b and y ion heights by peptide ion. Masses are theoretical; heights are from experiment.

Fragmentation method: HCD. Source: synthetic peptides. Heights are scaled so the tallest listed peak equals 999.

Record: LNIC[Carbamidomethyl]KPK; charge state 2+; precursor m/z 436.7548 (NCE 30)
- mz=147.113 | h=138 | assignment=y1
- mz=228.134 | h=917 | assignment=b2
- mz=244.166 | h=439 | assignment=y2
- mz=323.191 | h=105 | assignment=y5(2+)
- mz=341.218 | h=103 | assignment=b3
- mz=372.261 | h=193 | assignment=y3
- mz=380.213 | h=389 | assignment=y6(2+)
- mz=501.249 | h=27 | assignment=b4
- mz=532.291 | h=803 | assignment=y4
- mz=645.375 | h=999 | assignment=y5
- mz=726.397 | h=35 | assignment=b6
- mz=759.418 | h=811 | assignment=y6

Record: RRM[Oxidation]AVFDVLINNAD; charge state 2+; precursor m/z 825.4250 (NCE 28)
- mz=313.210 | h=106 | assignment=b2
- mz=433.168 | h=237 | assignment=y4
- mz=446.727 | h=738 | assignment=b7(2+)
- mz=496.261 | h=77 | assignment=b8(2+)
- mz=546.252 | h=150 | assignment=y5
- mz=552.803 | h=212 | assignment=b9(2+)
- mz=609.345 | h=412 | assignment=b10(2+)
- mz=666.366 | h=239 | assignment=b11(2+)
- mz=723.388 | h=458 | assignment=b12(2+)
- mz=758.404 | h=962 | assignment=y7
- mz=758.906 | h=709 | assignment=b13(2+)
- mz=892.446 | h=999 | assignment=b7

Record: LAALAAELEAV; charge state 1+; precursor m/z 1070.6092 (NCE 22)
- mz=185.128 | h=3 | assignment=b2
- mz=189.123 | h=3 | assignment=y2
- mz=256.166 | h=23 | assignment=b3
- mz=318.166 | h=9 | assignment=y3
- mz=369.250 | h=39 | assignment=b4
- mz=431.250 | h=12 | assignment=y4
- mz=440.287 | h=132 | assignment=b5
- mz=511.324 | h=219 | assignment=b6
- mz=560.293 | h=40 | assignment=y5
- mz=631.330 | h=82 | assignment=y6
- mz=640.366 | h=845 | assignment=b7
- mz=702.367 | h=43 | assignment=y7
- mz=753.451 | h=679 | assignment=b8
- mz=815.451 | h=31 | assignment=y8
- mz=882.493 | h=999 | assignment=b9
- mz=886.488 | h=22 | assignment=y9
- mz=953.530 | h=793 | assignment=b10

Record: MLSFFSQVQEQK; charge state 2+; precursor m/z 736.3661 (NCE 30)
- mz=147.113 | h=90 | assignment=y1
- mz=245.132 | h=419 | assignment=b2
- mz=275.171 | h=96 | assignment=y2
- mz=332.164 | h=385 | assignment=b3
- mz=404.214 | h=99 | assignment=y3
- mz=479.232 | h=31 | assignment=b4
- mz=497.254 | h=40 | assignment=y8(2+)
- mz=532.273 | h=218 | assignment=y4
- mz=614.304 | h=12 | assignment=y10(2+)
- mz=626.301 | h=16 | assignment=b5
- mz=631.341 | h=209 | assignment=y5
- mz=670.846 | h=42 | assignment=y11(2+)
- mz=759.400 | h=133 | assignment=y6
- mz=846.432 | h=704 | assignment=y7
- mz=993.500 | h=999 | assignment=y8
- mz=1140.568 | h=235 | assignment=y9
- mz=1227.600 | h=568 | assignment=y10
- mz=1340.684 | h=38 | assignment=y11

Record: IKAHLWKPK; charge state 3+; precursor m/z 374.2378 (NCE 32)
- mz=147.113 | h=161 | assignment=y1
- mz=225.645 | h=19 | assignment=b4(2+)
- mz=242.186 | h=14 | assignment=b2
- mz=244.166 | h=999 | assignment=y2
- mz=313.223 | h=35 | assignment=b3
- mz=336.216 | h=12 | assignment=y5(2+)
- mz=372.261 | h=205 | assignment=y3
- mz=404.745 | h=370 | assignment=y6(2+)
- mz=440.264 | h=159 | assignment=y7(2+)
- mz=450.282 | h=234 | assignment=b4
- mz=504.311 | h=285 | assignment=y8(2+)
- mz=558.340 | h=286 | assignment=y4
- mz=563.366 | h=23 | assignment=b5
- mz=671.424 | h=297 | assignment=y5
- mz=749.446 | h=14 | assignment=b6
- mz=808.483 | h=91 | assignment=y6
- mz=879.520 | h=94 | assignment=y7

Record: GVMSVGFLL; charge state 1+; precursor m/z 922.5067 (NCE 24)
- mz=132.102 | h=80 | assignment=y1
- mz=288.138 | h=156 | assignment=b3
- mz=375.170 | h=174 | assignment=b4
- mz=474.238 | h=200 | assignment=b5
- mz=531.260 | h=234 | assignment=b6
- mz=548.344 | h=310 | assignment=y5
- mz=635.376 | h=193 | assignment=y6
- mz=678.328 | h=921 | assignment=b7
- mz=766.417 | h=426 | assignment=y7
- mz=791.412 | h=999 | assignment=b8

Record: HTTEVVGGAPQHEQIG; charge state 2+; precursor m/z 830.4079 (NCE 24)
- mz=239.114 | h=356 | assignment=b2
- mz=317.182 | h=46 | assignment=y3
- mz=469.204 | h=132 | assignment=b4
- mz=568.273 | h=258 | assignment=b5
- mz=583.283 | h=136 | assignment=y5
- mz=607.799 | h=59 | assignment=b12(2+)
- mz=667.341 | h=319 | assignment=b6
- mz=672.321 | h=223 | assignment=b13(2+)
- mz=724.362 | h=116 | assignment=b7
- mz=736.350 | h=934 | assignment=b14(2+)
- mz=781.384 | h=74 | assignment=b8
- mz=792.892 | h=999 | assignment=b15(2+)
- mz=808.395 | h=500 | assignment=y7
- mz=852.421 | h=352 | assignment=b9
- mz=879.432 | h=58 | assignment=y8
- mz=936.453 | h=104 | assignment=y9
- mz=993.475 | h=407 | assignment=y10
- mz=1077.532 | h=86 | assignment=b11
- mz=1092.543 | h=251 | assignment=y11
- mz=1191.612 | h=84 | assignment=y12
- mz=1214.591 | h=78 | assignment=b12
- mz=1320.654 | h=52 | assignment=y13
- mz=1343.634 | h=51 | assignment=b13
- mz=1421.702 | h=275 | assignment=y14
- mz=1522.750 | h=40 | assignment=y15

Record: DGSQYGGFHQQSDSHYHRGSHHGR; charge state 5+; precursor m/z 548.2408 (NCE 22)
- mz=173.056 | h=826 | assignment=b2
- mz=260.088 | h=474 | assignment=b3
- mz=388.146 | h=328 | assignment=b4
- mz=415.203 | h=101 | assignment=y10(3+)
- mz=444.214 | h=999 | assignment=y11(3+)
- mz=472.240 | h=99 | assignment=y8(2+)
- mz=551.210 | h=309 | assignment=b5
- mz=553.771 | h=234 | assignment=y9(2+)
- mz=554.253 | h=148 | assignment=y14(3+)
- mz=596.939 | h=181 | assignment=y15(3+)
- mz=729.662 | h=432 | assignment=y19(3+)
- mz=784.017 | h=635 | assignment=y20(3+)

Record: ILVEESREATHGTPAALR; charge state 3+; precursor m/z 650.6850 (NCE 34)
- mz=175.119 | h=163 | assignment=y1
- mz=227.175 | h=361 | assignment=b2
- mz=264.169 | h=12 | assignment=y5(2+)
- mz=288.203 | h=17 | assignment=y2
- mz=326.244 | h=21 | assignment=b3
- mz=359.240 | h=18 | assignment=y3
- mz=411.733 | h=87 | assignment=y8(2+)
- mz=430.277 | h=21 | assignment=y4
- mz=462.257 | h=13 | assignment=y9(2+)
- mz=527.330 | h=307 | assignment=y5
- mz=628.378 | h=68 | assignment=y6
- mz=633.328 | h=41 | assignment=b11(2+)
- mz=661.839 | h=43 | assignment=b12(2+)
- mz=683.863 | h=196 | assignment=y13(2+)
- mz=685.399 | h=307 | assignment=y7
- mz=712.362 | h=24 | assignment=b13(2+)
- mz=748.384 | h=171 | assignment=y14(2+)
- mz=796.407 | h=21 | assignment=b15(2+)
- mz=812.906 | h=437 | assignment=y15(2+)
- mz=822.458 | h=76 | assignment=y8
- mz=827.462 | h=10 | assignment=b7
- mz=831.926 | h=15 | assignment=b16(2+)
- mz=862.440 | h=999 | assignment=y16(2+)
- mz=918.982 | h=302 | assignment=y17(2+)
- mz=923.506 | h=32 | assignment=y9
- mz=956.505 | h=19 | assignment=b8
- mz=994.543 | h=18 | assignment=y10
- mz=1027.542 | h=31 | assignment=b9
- mz=1123.585 | h=22 | assignment=y11
- mz=1128.589 | h=105 | assignment=b10

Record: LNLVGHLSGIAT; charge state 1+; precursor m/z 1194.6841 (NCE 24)
- mz=634.367 | h=273 | assignment=b6
- mz=698.383 | h=144 | assignment=y7
- mz=747.451 | h=594 | assignment=b7
- mz=755.405 | h=310 | assignment=y8
- mz=834.483 | h=255 | assignment=b8
- mz=854.473 | h=84 | assignment=y9
- mz=891.505 | h=167 | assignment=b9
- mz=967.557 | h=65 | assignment=y10
- mz=1004.589 | h=913 | assignment=b10
- mz=1075.626 | h=999 | assignment=b11